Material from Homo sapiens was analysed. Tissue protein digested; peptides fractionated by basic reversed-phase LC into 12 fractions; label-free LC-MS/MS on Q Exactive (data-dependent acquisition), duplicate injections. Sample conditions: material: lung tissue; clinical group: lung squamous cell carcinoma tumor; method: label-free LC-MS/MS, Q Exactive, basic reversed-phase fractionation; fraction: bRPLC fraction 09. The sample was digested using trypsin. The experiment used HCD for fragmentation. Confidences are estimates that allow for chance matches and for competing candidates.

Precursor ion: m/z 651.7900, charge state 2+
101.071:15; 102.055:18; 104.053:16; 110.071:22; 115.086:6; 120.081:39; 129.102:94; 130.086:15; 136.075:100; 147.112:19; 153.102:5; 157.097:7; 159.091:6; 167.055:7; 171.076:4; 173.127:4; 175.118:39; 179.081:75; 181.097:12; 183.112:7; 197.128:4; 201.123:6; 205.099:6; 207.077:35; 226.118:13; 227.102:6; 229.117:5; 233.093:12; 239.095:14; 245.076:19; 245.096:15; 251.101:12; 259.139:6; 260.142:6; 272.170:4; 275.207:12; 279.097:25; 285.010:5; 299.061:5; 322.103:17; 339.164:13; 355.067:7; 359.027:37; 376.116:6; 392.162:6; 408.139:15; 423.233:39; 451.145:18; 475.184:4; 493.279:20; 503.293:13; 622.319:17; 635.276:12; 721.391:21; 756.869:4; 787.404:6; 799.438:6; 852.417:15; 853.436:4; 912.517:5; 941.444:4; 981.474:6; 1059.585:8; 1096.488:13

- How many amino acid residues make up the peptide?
  A total of 10 residues.

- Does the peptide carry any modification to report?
  Yes, namely carbamylation on the N-terminus.

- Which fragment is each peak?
  m/z 147.112: y1 +K
m/z 275.207: y2 +K
m/z 493.279: y4 +SM
m/z 622.319: y5 +E
m/z 721.391: y6 +V
m/z 981.474: y8 +EM
m/z 1096.488: y9 +D
m/z 207.077: b1 +(+43.01)-Y
m/z 322.103: b2 +D
m/z 451.145: b3 +E
m/z 129.102: y1-18
m/z 130.086: y1-17
m/z 179.081: a1
m/z 376.116: internal DEM
m/z 475.184: internal DEMV
m/z 102.055: immonium E
m/z 104.053: immonium M
m/z 136.075: immonium Y

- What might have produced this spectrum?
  {"(+43.01)-YDEMVESMKK": 0.99}

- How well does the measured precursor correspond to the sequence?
  Calculation gives m/z 651.7889, hence an error of +1.7 ppm.

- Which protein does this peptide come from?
  14-3-3 protein epsilon (YWHAE, P62258), residues 20 to 29.

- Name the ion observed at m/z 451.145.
  The signal at m/z 451.145 is annotated b3: the first 3 residues (YDE), charge 1+.

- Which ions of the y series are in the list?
  y1, y2, y4, y5, y6, y8 and y9.